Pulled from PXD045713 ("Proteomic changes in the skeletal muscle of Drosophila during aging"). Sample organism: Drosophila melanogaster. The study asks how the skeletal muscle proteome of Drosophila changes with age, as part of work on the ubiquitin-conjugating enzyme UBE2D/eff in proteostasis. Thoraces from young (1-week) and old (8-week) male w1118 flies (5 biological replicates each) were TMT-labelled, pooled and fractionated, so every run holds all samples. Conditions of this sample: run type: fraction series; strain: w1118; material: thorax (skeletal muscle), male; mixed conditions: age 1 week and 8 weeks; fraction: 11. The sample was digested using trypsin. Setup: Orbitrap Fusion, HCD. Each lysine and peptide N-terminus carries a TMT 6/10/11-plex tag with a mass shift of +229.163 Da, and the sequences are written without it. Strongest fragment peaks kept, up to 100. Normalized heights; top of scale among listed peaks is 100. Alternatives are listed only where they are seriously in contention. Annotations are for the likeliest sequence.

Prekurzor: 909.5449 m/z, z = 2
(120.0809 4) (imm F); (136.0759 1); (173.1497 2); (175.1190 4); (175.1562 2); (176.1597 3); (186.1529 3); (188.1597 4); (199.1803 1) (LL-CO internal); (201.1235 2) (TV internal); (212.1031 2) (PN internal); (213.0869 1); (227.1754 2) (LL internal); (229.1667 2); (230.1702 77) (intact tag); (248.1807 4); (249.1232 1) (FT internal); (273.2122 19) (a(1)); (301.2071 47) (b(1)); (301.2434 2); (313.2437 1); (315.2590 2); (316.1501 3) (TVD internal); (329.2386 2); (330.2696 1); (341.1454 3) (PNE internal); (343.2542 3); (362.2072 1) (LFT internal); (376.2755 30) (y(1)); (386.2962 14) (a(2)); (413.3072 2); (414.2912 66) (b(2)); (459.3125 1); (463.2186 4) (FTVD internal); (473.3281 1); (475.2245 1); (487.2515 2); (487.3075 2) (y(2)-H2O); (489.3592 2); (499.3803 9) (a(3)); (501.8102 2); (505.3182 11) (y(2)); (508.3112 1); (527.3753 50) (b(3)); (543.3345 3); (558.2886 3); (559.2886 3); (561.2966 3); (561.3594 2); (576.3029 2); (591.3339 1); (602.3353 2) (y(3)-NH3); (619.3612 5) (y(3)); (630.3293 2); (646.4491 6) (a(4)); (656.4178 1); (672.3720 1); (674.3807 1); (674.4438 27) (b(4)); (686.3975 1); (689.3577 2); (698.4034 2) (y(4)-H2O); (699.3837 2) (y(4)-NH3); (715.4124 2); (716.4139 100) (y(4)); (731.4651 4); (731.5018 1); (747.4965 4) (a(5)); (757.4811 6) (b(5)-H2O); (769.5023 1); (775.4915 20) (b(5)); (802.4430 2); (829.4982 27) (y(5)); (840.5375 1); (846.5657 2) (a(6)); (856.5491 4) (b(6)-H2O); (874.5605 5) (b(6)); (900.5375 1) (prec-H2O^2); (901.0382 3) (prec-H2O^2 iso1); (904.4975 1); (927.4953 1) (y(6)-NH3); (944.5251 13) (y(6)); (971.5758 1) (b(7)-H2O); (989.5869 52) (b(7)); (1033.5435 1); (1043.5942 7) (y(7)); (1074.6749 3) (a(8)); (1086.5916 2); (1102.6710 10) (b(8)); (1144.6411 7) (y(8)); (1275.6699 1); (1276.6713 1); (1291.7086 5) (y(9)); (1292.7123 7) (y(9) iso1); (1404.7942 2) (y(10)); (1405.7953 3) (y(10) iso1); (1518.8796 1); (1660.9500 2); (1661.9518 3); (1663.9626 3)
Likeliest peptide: ALLFTVDIPNEK (0.99)
Chemical formula: C79[13C]8H142N16[15N]2O23; Precursor error: +2.6 ppm; Explained intensity: 87%; Bond coverage: 11 of 11; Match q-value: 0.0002; Observed mass: 1817.075 Da